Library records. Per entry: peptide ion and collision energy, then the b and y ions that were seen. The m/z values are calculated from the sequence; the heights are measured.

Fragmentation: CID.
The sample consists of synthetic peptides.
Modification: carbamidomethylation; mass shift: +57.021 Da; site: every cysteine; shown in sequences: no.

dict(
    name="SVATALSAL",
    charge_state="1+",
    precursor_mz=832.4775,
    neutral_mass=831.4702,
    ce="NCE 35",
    ms2=[(403.255, 30, "y4"), (430.230, 45, "b5"), (474.292, 60, "y5"), (543.314, 268, "b6"), (575.340, 89, "y6"), (630.346, 268, "b7"), (646.377, 89, "y7"), (701.383, 999, "b8")]
)

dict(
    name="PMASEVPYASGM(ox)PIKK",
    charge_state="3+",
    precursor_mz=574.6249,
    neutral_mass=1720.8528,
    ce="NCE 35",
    ms2=[(229.101, 80, "b2"), (275.208, 10, "y2"), (300.138, 30, "b3"), (387.170, 30, "b4"), (388.292, 50, "y3"), (424.239, 50, "y8^2"), (485.345, 40, "y4"), (516.212, 50, "b5"), (554.297, 270, "y10^2"), (603.831, 70, "y11^2"), (615.281, 150, "b6"), (632.380, 10, "y5"), (668.352, 50, "y12^2"), (689.401, 60, "y6"), (712.333, 260, "b7"), (747.387, 999, "y14^2"), (776.433, 110, "y7"), (812.907, 240, "y15^2"), (847.471, 70, "y8"), (875.397, 50, "b8"), (946.434, 20, "b9"), (1010.534, 20, "y9"), (1107.587, 70, "y10")]
)

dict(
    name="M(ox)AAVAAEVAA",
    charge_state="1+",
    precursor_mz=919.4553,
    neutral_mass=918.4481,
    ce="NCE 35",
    ms2=[(389.203, 20, "y4"), (460.240, 40, "y5"), (531.260, 60, "b6"), (630.346, 50, "y7"), (660.302, 260, "b7"), (701.383, 70, "y8"), (759.371, 969, "b8"), (772.420, 20, "y9"), (830.408, 999, "b9")]
)

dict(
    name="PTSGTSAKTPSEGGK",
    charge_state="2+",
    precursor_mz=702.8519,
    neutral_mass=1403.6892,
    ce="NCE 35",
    ms2=[(261.156, 100, "y3"), (390.198, 40, "y4"), (444.209, 30, "b5"), (477.230, 40, "y5"), (481.251, 30, "y10^2"), (531.241, 120, "b6"), (531.775, 40, "y11^2"), (560.286, 100, "y12^2"), (572.778, 40, "b12^2"), (574.283, 729, "y6"), (602.278, 50, "b7"), (603.802, 999, "y13^2"), (629.799, 90, "b14^2"), (654.326, 819, "y14^2"), (675.331, 709, "y7"), (730.373, 210, "b8"), (803.426, 290, "y8"), (831.421, 270, "b9"), (874.463, 230, "y9"), (928.473, 40, "b10"), (961.495, 310, "y10"), (1015.505, 10, "b11"), (1062.543, 90, "y11"), (1119.564, 90, "y12"), (1144.548, 140, "b12"), (1201.570, 30, "b13"), (1206.596, 90, "y13"), (1258.591, 30, "b14"), (1307.644, 20, "y14")]
)

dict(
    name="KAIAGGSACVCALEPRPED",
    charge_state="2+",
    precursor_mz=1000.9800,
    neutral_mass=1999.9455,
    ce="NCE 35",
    ms2=[(313.223, 10, "b3"), (360.140, 30, "y3"), (384.261, 50, "b4"), (441.282, 40, "b5"), (458.239, 30, "b10^2"), (498.303, 120, "b6"), (516.241, 50, "y4"), (538.255, 30, "b11^2"), (543.748, 10, "y9^2"), (585.336, 120, "b7"), (613.294, 999, "y5"), (630.315, 30, "b13^2"), (656.373, 80, "b8"), (673.297, 40, "y11^2"), (694.837, 20, "b14^2"), (708.816, 20, "y12^2"), (742.337, 330, "y6"), (743.363, 80, "b15^2"), (752.332, 40, "y13^2"), (809.353, 20, "y15^2"), (816.403, 100, "b9"), (821.414, 160, "b16^2"), (844.872, 40, "y16^2"), (855.421, 160, "y7"), (869.940, 110, "b17^2"), (901.414, 50, "y17^2"), (915.472, 320, "b10"), (926.458, 280, "y8"), (934.461, 699, "b18^2"), (936.933, 150, "y18^2"), (1075.502, 70, "b11"), (1086.488, 290, "y9"), (1146.539, 70, "b12"), (1185.557, 90, "y10"), (1259.624, 290, "b13"), (1345.588, 200, "y11"), (1388.666, 719, "b14"), (1416.625, 130, "y12"), (1485.719, 20, "b15"), (1503.657, 90, "y13"), (1560.678, 70, "y14"), (1617.700, 180, "y15"), (1688.737, 190, "y16"), (1801.821, 30, "y17"), (1872.858, 20, "y18")]
)

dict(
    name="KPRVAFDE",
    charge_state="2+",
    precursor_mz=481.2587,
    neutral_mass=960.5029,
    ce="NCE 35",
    ms2=[(148.060, 30, "y1"), (226.155, 20, "b2"), (263.087, 110, "y2"), (350.219, 70, "b6^2"), (382.256, 20, "b3"), (407.732, 999, "b7^2"), (410.156, 30, "y3"), (417.211, 100, "y7^2"), (552.362, 50, "b5"), (580.261, 10, "y5"), (699.430, 100, "b6"), (736.362, 40, "y6"), (814.457, 90, "b7"), (833.415, 310, "y7")]
)

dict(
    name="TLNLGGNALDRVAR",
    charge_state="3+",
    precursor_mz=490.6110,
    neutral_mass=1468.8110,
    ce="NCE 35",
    ms2=[(215.139, 80, "b2"), (251.166, 10, "y4^2"), (329.182, 30, "b3"), (442.266, 50, "b4"), (501.326, 30, "y4"), (514.783, 200, "y10^2"), (571.325, 80, "y11^2"), (628.347, 999, "y12^2")]
)

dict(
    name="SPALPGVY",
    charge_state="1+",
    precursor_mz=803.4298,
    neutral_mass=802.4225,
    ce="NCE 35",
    ms2=[(256.129, 20, "b3"), (281.150, 30, "y2"), (369.213, 70, "b4"), (435.224, 999, "y4"), (466.266, 10, "b5"), (523.287, 30, "b6"), (548.308, 90, "y5"), (622.356, 629, "b7")]
)

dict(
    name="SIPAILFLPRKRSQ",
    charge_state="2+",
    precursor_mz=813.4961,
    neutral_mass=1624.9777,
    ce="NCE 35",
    ms2=[(298.176, 20, "b3"), (369.213, 30, "b4"), (390.210, 30, "y3"), (442.775, 30, "y7^2"), (482.297, 40, "b5"), (516.309, 60, "y8^2"), (518.305, 90, "y4"), (572.851, 50, "y9^2"), (595.381, 30, "b6"), (618.895, 20, "b11^2"), (629.393, 70, "y10^2"), (664.912, 40, "y11^2"), (674.406, 40, "y5"), (696.946, 240, "b12^2"), (713.438, 999, "y12^2"), (740.462, 480, "b13^2"), (742.450, 60, "b7"), (769.980, 50, "y13^2"), (771.458, 150, "y6"), (855.534, 10, "b8"), (884.542, 60, "y7"), (952.587, 40, "b9"), (1031.611, 170, "y8"), (1108.688, 80, "b10"), (1144.695, 80, "y9"), (1236.783, 60, "b11"), (1257.779, 10, "y10"), (1425.869, 20, "y12"), (1479.916, 30, "b13")]
)

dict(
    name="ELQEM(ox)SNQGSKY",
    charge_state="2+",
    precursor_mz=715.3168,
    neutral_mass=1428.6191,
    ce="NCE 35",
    ms2=[(243.134, 26, "b2"), (310.176, 389, "y2"), (371.193, 78, "b3"), (397.208, 208, "y3"), (454.230, 714, "y4"), (465.703, 52, "y8^2"), (500.235, 78, "b4"), (530.224, 65, "y9^2"), (582.288, 350, "y5"), (594.253, 791, "y10^2"), (624.780, 467, "b11^2"), (647.271, 208, "b5"), (650.796, 117, "y11^2"), (696.331, 402, "y6"), (734.303, 104, "b6"), (783.363, 999, "y7"), (848.345, 117, "b7"), (930.399, 610, "y8"), (976.404, 298, "b8"), (1033.426, 117, "b9"), (1059.441, 765, "y9"), (1120.458, 467, "b10"), (1187.500, 130, "y10"), (1248.552, 26, "b11")]
)

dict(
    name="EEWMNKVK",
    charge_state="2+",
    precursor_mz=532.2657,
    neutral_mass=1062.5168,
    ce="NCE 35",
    ms2=[(246.181, 140, "y2"), (259.092, 170, "b2"), (374.276, 150, "y3"), (403.223, 879, "y6^2"), (409.679, 30, "b6^2"), (445.172, 120, "b3"), (459.213, 300, "b7^2"), (467.744, 470, "y7^2"), (488.319, 450, "y4"), (576.212, 20, "b4"), (619.360, 609, "y5"), (690.255, 30, "b5"), (805.439, 999, "y6"), (818.350, 60, "b6"), (917.419, 390, "b7")]
)

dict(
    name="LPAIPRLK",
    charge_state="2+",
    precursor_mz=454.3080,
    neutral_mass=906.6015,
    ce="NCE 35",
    ms2=[(211.144, 60, "b2"), (282.181, 140, "b3"), (349.240, 40, "y6^2"), (395.265, 130, "b4"), (397.766, 999, "y7^2"), (513.351, 470, "y4"), (626.435, 70, "y5"), (697.472, 260, "y6"), (761.503, 10, "b7"), (794.525, 30, "y7")]
)

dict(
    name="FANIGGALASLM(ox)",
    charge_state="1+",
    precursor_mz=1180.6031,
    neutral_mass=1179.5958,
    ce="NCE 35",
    ms2=[(437.206, 32, "y4"), (446.240, 42, "b4"), (550.291, 189, "y5"), (621.328, 63, "y6"), (631.320, 42, "b7"), (678.349, 116, "y7"), (735.371, 284, "y8"), (744.404, 221, "b8"), (815.441, 673, "b9"), (848.455, 116, "y9"), (902.473, 473, "b10"), (962.498, 263, "y10"), (1015.557, 999, "b11"), (1033.535, 32, "y11")]
)